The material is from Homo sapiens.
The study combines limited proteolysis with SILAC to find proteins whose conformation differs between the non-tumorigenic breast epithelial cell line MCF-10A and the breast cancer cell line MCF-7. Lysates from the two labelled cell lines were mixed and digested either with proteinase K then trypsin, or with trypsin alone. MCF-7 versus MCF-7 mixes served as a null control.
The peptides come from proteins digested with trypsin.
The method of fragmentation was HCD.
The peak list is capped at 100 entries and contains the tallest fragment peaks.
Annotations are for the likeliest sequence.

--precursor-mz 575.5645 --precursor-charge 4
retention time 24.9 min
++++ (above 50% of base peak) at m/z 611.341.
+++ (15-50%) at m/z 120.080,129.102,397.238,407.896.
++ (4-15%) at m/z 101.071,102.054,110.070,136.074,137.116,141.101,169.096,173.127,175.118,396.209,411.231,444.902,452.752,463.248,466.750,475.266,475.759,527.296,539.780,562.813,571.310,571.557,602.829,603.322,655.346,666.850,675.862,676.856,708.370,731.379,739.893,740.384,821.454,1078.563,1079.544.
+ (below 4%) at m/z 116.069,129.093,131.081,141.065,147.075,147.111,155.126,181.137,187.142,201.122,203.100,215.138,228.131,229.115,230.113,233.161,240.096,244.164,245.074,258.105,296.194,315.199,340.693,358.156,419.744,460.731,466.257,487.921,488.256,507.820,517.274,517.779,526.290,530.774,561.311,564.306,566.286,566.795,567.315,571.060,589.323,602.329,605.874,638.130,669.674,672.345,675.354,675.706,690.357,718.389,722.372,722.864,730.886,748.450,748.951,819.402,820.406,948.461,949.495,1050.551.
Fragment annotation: 101.07 (imm(Q)) | 102.05 (imm(E)) | 120.08 (imm(F)) | 141.10 (int PA-CO) | 169.10 (int PA) | 175.12 (y1) | 230.11 (int QT) | 240.10 (int QE-H2O) | 258.11 (int QE) | 407.90 (y11+++) | 411.23 (b6++) | 463.25 (y8++) | 466.26 (b7-H2O++) | 466.75 (b7-NH3++) | 475.27 (b7++) | 527.30 (y9++) | 530.77 (b8-H2O++) | 539.78 (b8++) | 561.31 (b4) | 562.81 (y10++) | 571.06 (prec-H2O++++) | 571.31 (prec-NH3++++) | 571.56 (prec-NH3++++ M+1) | 602.33 (y11-H2O++) | 602.83 (y11-NH3++) | 611.34 (y11++) | 655.35 (y6) | 666.85 (y12-H2O++) | 675.35 (b17+++) | 675.86 (y12++) | 690.36 (b5-H2O) | 708.37 (b5) | 730.89 (y13-H2O++) | 731.38 (y13-NH3++) | 739.89 (y13++) | 821.45 (b6) | 1078.56 (b8)
Best candidate: FKREFIQEPAKNRPGPQTR
Match confidence: 0.99
Modified residues: none
Molecular formula: C102H163N33O28
Calculated monoisotopic mass: 2298.2345 Da
Share of listed intensity explained: 60%
Bond coverage: 11 of 18
From protein: Protein arginine N-methyltransferase 5 (PRMT5, O14744)
Stretches of unproven order: F1-E4, N12-R13, P14-Q17